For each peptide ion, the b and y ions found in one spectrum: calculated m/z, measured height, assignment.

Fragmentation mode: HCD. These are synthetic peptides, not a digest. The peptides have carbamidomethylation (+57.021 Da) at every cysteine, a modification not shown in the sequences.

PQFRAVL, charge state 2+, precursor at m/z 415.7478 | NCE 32
- 733.436 100 = y6
- 699.394 8 = b6
- 605.377 69 = y5
- 600.325 11 = b5
- 529.288 5 = b4
- 458.309 5 = y4
- 350.200 9 = b6 2+
- 300.666 11 = b5 2+
- 265.148 8 = b4 2+
- 231.170 2 = y2
- 226.119 13 = b2
- 132.102 11 = y1

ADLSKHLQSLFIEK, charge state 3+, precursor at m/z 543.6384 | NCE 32
- 1240.668 6 = b11
- 1114.625 23 = y9
- 1093.600 3 = b10
- 980.516 2 = b9
- 977.567 26 = y8
- 893.484 4 = b8
- 864.483 30 = y7
- 779.435 54 = y13 2+
- 765.425 9 = b7
- 741.901 2 = b13 2+
- 736.424 56 = y6
- 721.922 80 = y12 2+
- 677.380 4 = b12 2+
- 665.380 100 = y11 2+
- 652.341 9 = b6
- 649.392 13 = y5
- 621.864 23 = y10 2+
- 620.838 18 = b11 2+
- 557.816 62 = y9 2+
- 547.304 15 = b10 2+
- 536.308 32 = y4
- 515.282 4 = b5
- 490.762 9 = b9 2+
- 489.287 3 = y8 2+
- 447.246 10 = b8 2+
- 389.239 25 = y3
- 387.187 5 = b4
- 383.216 3 = b7 2+
- 326.674 3 = b6 2+
- 325.200 2 = y5 2+
- 300.155 8 = b3
- 276.155 40 = y2
- 258.145 40 = b5 2+
- 187.071 51 = b2
- 147.113 50 = y1

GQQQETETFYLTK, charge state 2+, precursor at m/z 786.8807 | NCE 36
- 1387.674 5 = y11
- 1259.615 12 = y10
- 1131.557 29 = y9
- 1002.514 38 = y8
- 901.467 22 = y7
- 801.337 2 = b7
- 772.424 48 = y6
- 671.376 34 = y5
- 571.247 7 = b5
- 524.308 70 = y4
- 442.204 8 = b4
- 361.245 65 = y3
- 314.146 43 = b3
- 248.160 100 = y2
- 186.087 98 = b2
- 147.113 42 = y1

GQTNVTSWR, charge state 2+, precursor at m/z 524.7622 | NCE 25
- 863.437 100 = y7
- 762.389 45 = y6
- 648.346 30 = y5
- 601.294 2 = b6
- 549.278 94 = y4
- 500.246 11 = b5
- 496.251 2 = y8 2+
- 448.230 25 = y3
- 432.222 10 = y7 2+
- 401.178 2 = b4
- 361.198 8 = y2
- 287.135 12 = b3
- 186.087 50 = b2
- 175.119 7 = y1

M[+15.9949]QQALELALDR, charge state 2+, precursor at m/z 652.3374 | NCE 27
- 1156.632 7 = y10
- 1028.573 89 = y9
- 1014.529 2 = b9
- 900.515 100 = y8
- 829.478 63 = y7
- 717.324 5 = b6
- 716.394 65 = y6
- 588.281 12 = b5
- 587.351 39 = y5
- 514.790 2 = y9 2+
- 475.197 29 = b4
- 474.267 35 = y4
- 404.160 42 = b3
- 403.230 21 = y3
- 290.146 14 = y2
- 276.101 61 = b2
- 175.119 16 = y1

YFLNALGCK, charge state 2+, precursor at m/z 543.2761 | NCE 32
- 922.482 26 = y8
- 775.413 100 = y7
- 662.329 50 = y6
- 609.303 2 = b5
- 548.286 23 = y5
- 477.249 20 = y4
- 424.223 2 = b3
- 364.165 36 = y3
- 311.139 35 = b2
- 307.143 12 = y2
- 147.113 8 = y1